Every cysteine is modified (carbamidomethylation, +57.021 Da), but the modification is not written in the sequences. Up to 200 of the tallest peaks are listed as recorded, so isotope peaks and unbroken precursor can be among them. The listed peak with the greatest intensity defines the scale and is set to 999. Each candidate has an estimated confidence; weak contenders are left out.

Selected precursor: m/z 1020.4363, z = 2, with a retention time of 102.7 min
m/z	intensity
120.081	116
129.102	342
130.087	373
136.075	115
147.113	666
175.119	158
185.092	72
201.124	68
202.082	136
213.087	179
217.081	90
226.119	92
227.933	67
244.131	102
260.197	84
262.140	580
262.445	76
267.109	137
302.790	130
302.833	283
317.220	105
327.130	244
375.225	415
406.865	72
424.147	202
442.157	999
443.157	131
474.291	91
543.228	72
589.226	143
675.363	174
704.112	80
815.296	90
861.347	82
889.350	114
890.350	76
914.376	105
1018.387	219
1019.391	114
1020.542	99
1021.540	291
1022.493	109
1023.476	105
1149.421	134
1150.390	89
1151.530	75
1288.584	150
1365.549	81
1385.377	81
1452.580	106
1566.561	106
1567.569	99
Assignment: (+26)-EGNDFYHEMTDSNVLDK
Confidence: probable, 90%
PTMs: an acetaldehyde adduct on the N-terminus; Monoisotopic mass: 2038.8578 Da; Precursor error: +0.1 ppm; Cleavages seen: 13 of 16; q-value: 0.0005; Protein: ATP synthase subunit beta (atpD, B4F0E7); Protein positions: 186-202; Taxon: Proteus mirabilis; Observed mass: 2038.858 Da; Stretches of unproven order: E1-G2, T10-D11, S12-N13
What each peak is: 120.08 is immonium F | 129.10 is y1-H2O | 130.09 is y1-NH3 | 136.08 is immonium Y | 147.11 is y1 | 185.09 is a2 | 202.08 is int. SN | 213.09 is b2 | 217.08 is int. TD | 244.13 is y2-H2O | 262.14 is y2 | 267.11 is int. HE | 327.13 is b3 | 375.23 is y3 | 424.15 is b4-H2O | 442.16 is b4 | 443.16 is b4 isotope | 474.29 is y4 | 589.23 is b5 | 675.36 is y6 | 861.35 is a7 | 889.35 is b7 | 890.35 is b7 isotope | 1018.39 is b8 | 1019.39 is b8 isotope | 1022.49 is y9 | 1149.42 is b9 | 1151.53 is y10 | 1288.58 is y11 | 1566.56 is b13 | 1567.57 is b13 isotope

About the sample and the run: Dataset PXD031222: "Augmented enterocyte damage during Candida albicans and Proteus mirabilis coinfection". Species listed for the study: Candida albicans and Proteus mirabilis HI4320. Sample conditions: strain: HI4320; medium: KBM cell culture medium; treatment: none (unconditioned medium); time: 5 h. Enzyme: trypsin. These spectra were measured on Q Exactive HF.